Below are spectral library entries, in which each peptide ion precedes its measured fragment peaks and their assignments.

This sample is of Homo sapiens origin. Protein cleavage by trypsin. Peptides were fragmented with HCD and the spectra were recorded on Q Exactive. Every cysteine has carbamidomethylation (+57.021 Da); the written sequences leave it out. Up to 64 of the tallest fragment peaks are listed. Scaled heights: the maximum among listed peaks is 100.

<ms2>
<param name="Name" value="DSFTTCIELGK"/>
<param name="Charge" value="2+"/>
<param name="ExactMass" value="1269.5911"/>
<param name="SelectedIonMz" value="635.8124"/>
<ions>
  <ion Mz="102.0566" ab="4.7" annotation="imm(E)"/>
  <ion Mz="104.0544" ab="10.3"/>
  <ion Mz="106.0502" ab="4.3"/>
  <ion Mz="110.0721" ab="9.8"/>
  <ion Mz="120.0823" ab="100.0" annotation="imm(F)"/>
  <ion Mz="120.1019" ab="4.8"/>
  <ion Mz="129.1038" ab="20.0" annotation="y(1)-H2O"/>
  <ion Mz="130.0880" ab="7.9" annotation="y(1)-NH3"/>
  <ion Mz="133.0444" ab="4.7" annotation="imm(C(cam))"/>
  <ion Mz="136.0775" ab="61.6"/>
  <ion Mz="147.0461" ab="5.6"/>
  <ion Mz="147.1149" ab="17.6" annotation="y(1)"/>
  <ion Mz="158.1015" ab="13.1"/>
  <ion Mz="171.1509" ab="3.8"/>
  <ion Mz="175.0738" ab="11.4" annotation="a(2)"/>
  <ion Mz="175.1203" ab="7.2"/>
  <ion Mz="181.0986" ab="17.2"/>
  <ion Mz="185.0958" ab="3.8"/>
  <ion Mz="186.1288" ab="3.7"/>
  <ion Mz="201.1248" ab="10.2"/>
  <ion Mz="203.0695" ab="7.5" annotation="b(2)"/>
  <ion Mz="203.1243" ab="48.1"/>
  <ion Mz="204.1322" ab="27.8"/>
  <ion Mz="205.1223" ab="15.0"/>
  <ion Mz="207.1153" ab="4.1"/>
  <ion Mz="221.1317" ab="7.5"/>
  <ion Mz="229.1214" ab="7.9"/>
  <ion Mz="231.1190" ab="28.9"/>
  <ion Mz="233.1168" ab="8.5"/>
  <ion Mz="249.1257" ab="4.0"/>
  <ion Mz="258.1496" ab="4.8"/>
  <ion Mz="260.1980" ab="4.8"/>
  <ion Mz="292.1310" ab="4.4"/>
  <ion Mz="317.2217" ab="11.6" annotation="y(3)"/>
  <ion Mz="332.1205" ab="11.8"/>
  <ion Mz="403.1731" ab="6.3" annotation="int. CIE"/>
  <ion Mz="433.1799" ab="4.0" annotation="b(4)-H2O"/>
  <ion Mz="443.2401" ab="4.1"/>
  <ion Mz="446.2709" ab="10.4" annotation="y(4)"/>
  <ion Mz="451.1884" ab="4.4" annotation="b(4)"/>
  <ion Mz="504.2162" ab="3.9" annotation="int. TCIE"/>
  <ion Mz="559.3521" ab="5.4" annotation="y(5)"/>
  <ion Mz="617.3609" ab="17.1"/>
  <ion Mz="618.3530" ab="15.5"/>
  <ion Mz="680.3185" ab="3.7"/>
  <ion Mz="681.3126" ab="4.4"/>
  <ion Mz="690.3301" ab="5.1"/>
  <ion Mz="719.3799" ab="11.1" annotation="y(6)"/>
  <ion Mz="803.3995" ab="3.7" annotation="y(7)-NH3"/>
  <ion Mz="807.4132" ab="4.8"/>
  <ion Mz="809.4514" ab="5.9"/>
  <ion Mz="810.4582" ab="8.6"/>
  <ion Mz="811.4344" ab="10.7"/>
  <ion Mz="820.4376" ab="26.0" annotation="y(7)"/>
  <ion Mz="860.4916" ab="10.2"/>
  <ion Mz="885.4670" ab="3.7"/>
  <ion Mz="921.4831" ab="28.9" annotation="y(8)"/>
  <ion Mz="938.4841" ab="5.5"/>
  <ion Mz="939.4938" ab="7.2"/>
  <ion Mz="940.5062" ab="11.3"/>
  <ion Mz="1037.5457" ab="5.9"/>
  <ion Mz="1038.5742" ab="10.9"/>
  <ion Mz="1039.5682" ab="22.6"/>
  <ion Mz="1068.5555" ab="8.7" annotation="y(9)"/>
</ions>
</ms2>
Conf.: 0.99